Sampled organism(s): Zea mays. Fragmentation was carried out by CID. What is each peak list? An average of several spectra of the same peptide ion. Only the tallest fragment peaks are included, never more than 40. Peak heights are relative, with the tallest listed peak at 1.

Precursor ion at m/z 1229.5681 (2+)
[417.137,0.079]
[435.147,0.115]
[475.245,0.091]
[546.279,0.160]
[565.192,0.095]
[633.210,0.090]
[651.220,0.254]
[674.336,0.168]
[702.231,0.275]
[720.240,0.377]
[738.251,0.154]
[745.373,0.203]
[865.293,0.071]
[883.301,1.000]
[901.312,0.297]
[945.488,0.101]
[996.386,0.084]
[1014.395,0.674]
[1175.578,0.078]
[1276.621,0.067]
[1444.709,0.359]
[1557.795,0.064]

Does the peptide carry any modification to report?
Yes. Present: acetylation on the N-terminus.

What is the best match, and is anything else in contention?
#1 (+42.01)-SSSMESSYLPATTESLAQAQEAK (high)

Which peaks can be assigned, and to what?
y4 (475.25), y5 (546.28), y6 (674.34), y7 (745.37), y9 (945.49), y11 (1175.58), y12 (1276.62), y14 (1444.71), y15 (1557.80), b4 (435.15), b6 (651.22), b7 (738.25), b8 (901.31), b9 (1014.40), b4-H2O (417.14), b6-H2O (633.21), b7-H2O (720.24), b8-H2O (883.30), b9-H2O (996.39)

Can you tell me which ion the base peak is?
The m/z 883.301 peak is b8-H2O, meaning the first 8 residues (SSSMESSY), charge 1+ after loss of water.

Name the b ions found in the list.
b4, b6, b7, b8 and b9.

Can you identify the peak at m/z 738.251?
That's b7 at m/z 738.251, in other words the first 7 residues (SSSMESS), charge 1+.